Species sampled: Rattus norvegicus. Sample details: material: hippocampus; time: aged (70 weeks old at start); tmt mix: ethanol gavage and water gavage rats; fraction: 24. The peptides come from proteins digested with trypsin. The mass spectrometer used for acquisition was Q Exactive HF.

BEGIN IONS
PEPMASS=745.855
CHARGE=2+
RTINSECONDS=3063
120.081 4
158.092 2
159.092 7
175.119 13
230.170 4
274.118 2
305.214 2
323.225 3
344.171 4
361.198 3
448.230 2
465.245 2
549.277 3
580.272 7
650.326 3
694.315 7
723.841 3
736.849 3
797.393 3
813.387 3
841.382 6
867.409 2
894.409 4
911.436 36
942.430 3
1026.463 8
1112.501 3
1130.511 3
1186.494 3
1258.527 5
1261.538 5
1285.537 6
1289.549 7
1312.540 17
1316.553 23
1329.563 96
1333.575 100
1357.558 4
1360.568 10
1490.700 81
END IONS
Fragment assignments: 1490.700 parent, 911.436 y7, 175.119 y1, 1026.463 y8, 694.315 b3, 580.272 b2, 159.092 W immonium, 841.382 b4, 120.081 F immonium, 344.171 y2-NH3, 894.409 y7-NH3, 797.393 y6, 942.430 b5, 549.277 y4, 1112.501 b7-H2O, 813.387 a4, 650.326 y5, 361.198 y2, 1130.511 b7, 736.849 parent-H2O²⁺, 158.092 y1-NH3, 448.230 y3, 305.214 cleaved tag, 465.245 b1
Candidate: [TMTpro]-C[Carbamidomethyl]DNFTTSWR (confident)
Mods: a TMTpro tag on the N-terminus and carbamidomethylation on C1
Molecular formula: C58[13C]7H96N16[15N]2O20S
Explained intensity: 42%
From protein: Plectin (Plec, P30427)
Residues: 323-331
Species: Rattus norvegicus
Precursor neutral mass: 1489.695 Da